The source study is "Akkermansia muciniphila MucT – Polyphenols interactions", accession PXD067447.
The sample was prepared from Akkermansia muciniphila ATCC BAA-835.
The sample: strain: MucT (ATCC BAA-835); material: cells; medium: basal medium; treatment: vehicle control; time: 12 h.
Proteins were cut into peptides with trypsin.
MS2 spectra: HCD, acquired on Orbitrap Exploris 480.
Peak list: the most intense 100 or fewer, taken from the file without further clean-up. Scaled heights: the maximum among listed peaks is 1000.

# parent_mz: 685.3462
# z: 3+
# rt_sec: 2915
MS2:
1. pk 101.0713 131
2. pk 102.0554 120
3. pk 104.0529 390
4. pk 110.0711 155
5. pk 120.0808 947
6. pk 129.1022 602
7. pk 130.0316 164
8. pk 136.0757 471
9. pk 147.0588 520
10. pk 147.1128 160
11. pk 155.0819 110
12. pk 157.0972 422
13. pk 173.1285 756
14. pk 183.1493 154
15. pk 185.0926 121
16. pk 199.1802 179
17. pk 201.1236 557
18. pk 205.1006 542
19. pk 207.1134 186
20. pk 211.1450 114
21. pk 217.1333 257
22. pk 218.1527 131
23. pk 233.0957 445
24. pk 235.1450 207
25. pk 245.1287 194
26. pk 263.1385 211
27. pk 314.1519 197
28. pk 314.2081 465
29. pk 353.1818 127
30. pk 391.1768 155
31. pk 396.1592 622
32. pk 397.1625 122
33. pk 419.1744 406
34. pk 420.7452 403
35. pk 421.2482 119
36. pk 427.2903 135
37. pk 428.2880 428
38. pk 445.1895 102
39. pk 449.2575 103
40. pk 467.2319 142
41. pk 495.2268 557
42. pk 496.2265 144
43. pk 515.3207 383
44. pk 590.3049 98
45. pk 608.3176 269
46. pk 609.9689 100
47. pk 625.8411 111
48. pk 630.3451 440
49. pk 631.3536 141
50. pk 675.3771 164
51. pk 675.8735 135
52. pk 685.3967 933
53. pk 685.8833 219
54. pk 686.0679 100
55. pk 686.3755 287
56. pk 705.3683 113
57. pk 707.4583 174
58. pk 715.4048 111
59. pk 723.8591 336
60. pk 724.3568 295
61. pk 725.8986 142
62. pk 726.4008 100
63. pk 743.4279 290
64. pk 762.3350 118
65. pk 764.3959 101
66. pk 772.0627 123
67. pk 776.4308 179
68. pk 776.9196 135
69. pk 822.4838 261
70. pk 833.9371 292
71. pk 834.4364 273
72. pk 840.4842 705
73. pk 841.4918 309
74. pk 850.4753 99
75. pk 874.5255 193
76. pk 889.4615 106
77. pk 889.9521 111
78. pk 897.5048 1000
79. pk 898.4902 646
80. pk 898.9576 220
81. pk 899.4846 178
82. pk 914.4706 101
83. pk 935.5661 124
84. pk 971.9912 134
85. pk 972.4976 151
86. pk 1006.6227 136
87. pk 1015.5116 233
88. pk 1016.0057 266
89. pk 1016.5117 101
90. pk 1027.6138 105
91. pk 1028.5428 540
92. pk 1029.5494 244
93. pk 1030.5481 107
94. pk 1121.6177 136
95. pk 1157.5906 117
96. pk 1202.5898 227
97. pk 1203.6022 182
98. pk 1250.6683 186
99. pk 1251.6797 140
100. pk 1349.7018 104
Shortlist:
1. TMYVIPFC(+71.04)MGPLDSPLAK (confidence 90%)
PTMs: propionamide on C8; Molecular formula: C94H148N20O25S3; Calculated monoisotopic mass: 2053.0087 Da; Error: +3.9 ppm; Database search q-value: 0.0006; Protein's organism: Akkermansia muciniphila; Observed mass: 2053.017 Da; Residues the ladder does not order: T1-M2, P15-L16
Annotation:
- y(1), 147.1128
- y(2), 218.1527
- y(4), 428.2880
- y(5), 515.3207
- y(6), 630.3451
- y(7), 743.4279
- y(8), 840.4842
- y(8)^2, 420.7452
- y(9), 897.5048
- y(9)^2, 449.2575
- y(10), 1028.5428
- y(11), 1202.5898
- y(13)^2, 723.8591
- b(2), 233.0957
- b(3), 396.1592
- b(4), 495.2268
- b(5), 608.3176
- b(6), 705.3683
- y(1)-H2O, 129.1022
- y(2)-NH3, 201.1236
- y(3)-NH3, 314.2081
- y(8)-H2O, 822.4838
- b(5)-H2O, 590.3049
- a(2), 205.1006
- a(4), 467.2319
- internal-GP, 155.0819
- internal-SP-CO, 157.0972
- internal-IP-CO, 183.1493
- internal-SP, 185.0926
- internal-IP, 211.1450
- internal-PF-CO, 217.1333
- internal-YV-CO, 235.1450
- internal-PF, 245.1287
- internal-YV, 263.1385
- internal-PFC(+71.04), 419.1744
- immonium M, 104.0529
- immonium F, 120.0808
- immonium Y, 136.0757
- b(3) iso1, 397.1625
- y(8)^2 iso1, 421.2482
- b(4) iso1, 496.2265
- y(6) iso1, 631.3536
- y(13)^2 iso1, 724.3568
- y(8) iso1, 841.4918
- y(10) iso1, 1029.5494
- y(10) iso2, 1030.5481
- y(11) iso1, 1203.6022